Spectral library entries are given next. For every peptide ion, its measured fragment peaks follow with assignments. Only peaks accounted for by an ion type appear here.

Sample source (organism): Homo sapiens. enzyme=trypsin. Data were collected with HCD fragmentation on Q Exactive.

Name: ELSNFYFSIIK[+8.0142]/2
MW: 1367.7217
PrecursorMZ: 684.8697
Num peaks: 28
102.0557 8 a1+
120.0811 21 imm F
136.0759 13 imm Y
137.1162 15 y1-H2O+
155.1273 32 y1+
173.1290 20 internal LS-CO
199.1806 18 internal II-CO
201.1241 16 internal LS
202.0824 21 internal SN
215.1395 100 a2+
225.1236 17 b2-H2O+
227.1757 12 internal II
243.1337 17 b2+
268.2113 22 y2+
283.1448 7 internal FY-CO
311.1395 7 internal FY
312.1546 11 b3-H2O+
349.1507 9 internal SNF
381.2956 7 y3+
426.1990 6 b4-H2O+
468.3297 23 y4+
573.2668 17 b5-H2O+
615.3966 36 y5+
778.4631 38 y6+
925.5333 17 y7+
1039.5817 11 y8+
1109.5737 7 y9-NH3+
1126.6068 31 y9+
Probability: 99%

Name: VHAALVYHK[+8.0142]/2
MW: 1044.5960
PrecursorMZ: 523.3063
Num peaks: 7
110.0716 88 imm H
209.1399 26 a2+
237.1354 100 b2+
292.1860 34 y2+
455.2552 23 y3+
473.7702 58 y8++
809.4736 76 y7+
Probability: 99%

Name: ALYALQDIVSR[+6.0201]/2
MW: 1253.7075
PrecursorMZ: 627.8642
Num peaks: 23
101.0715 11 imm Q
136.0761 100 imm Y
157.1341 44 a2+
181.1396 18 y1+
185.1294 24 b2+
185.1653 41 internal IV-CO
201.1242 9 internal DI-CO
207.1135 17 internal YA-CO
213.1602 31 internal IV
229.1190 6 internal DI
235.1085 16 internal YA
242.1508 8 internal LQ
244.0942 6 internal QD
268.1707 8 y2+
348.1924 27 b3+
367.2399 11 y3+
419.2307 12 b4+
480.3231 16 y4+
595.3510 22 y5+
723.4123 34 y6+
836.4999 42 y7+
907.5344 50 y8+
1070.5999 34 y9+
Probability: 99%

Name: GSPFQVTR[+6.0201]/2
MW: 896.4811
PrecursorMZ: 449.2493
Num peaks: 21
101.0717 10 imm Q
117.0665 19 a2+
120.0814 30 imm F
145.0615 17 b2+
181.1396 24 y1+
217.1346 61 internal PF-CO
224.1041 8 b3-H2O+
245.1293 25 internal PF
246.1566 4 y4-H2O++
276.1349 5 internal FQ
282.1867 11 y2+
328.6959 4 y5++
373.1888 9 internal PFQ
377.2223 89 y6++
381.2563 30 y3+
440.2420 5 precursor-H2O++
491.3031 4 y4-H2O+
492.2878 13 y4-NH3+
509.3156 96 y4+
656.3840 100 y5+
753.4371 42 y6+
Probability: 99%

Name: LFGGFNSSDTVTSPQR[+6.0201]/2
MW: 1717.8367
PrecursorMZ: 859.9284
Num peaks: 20
120.0815 100 imm F
181.1400 27 y1+
233.1656 100 a2+
261.1604 24 b2+
262.1188 42 internal FN
375.2063 14 b4+
389.2256 17 y3-NH3+
406.2520 80 y3+
409.1890 16 internal FGGF
493.2840 54 y4+
594.3322 78 y5+
693.3990 29 y6+
794.4514 59 y7+
851.4257 20 precursor-NH3++
909.4786 42 y8+
996.5063 66 y9+
1083.5381 76 y10+
1197.5850 77 y11+
1401.6746 15 y13+
1458.6918 68 y14+
Probability: 99%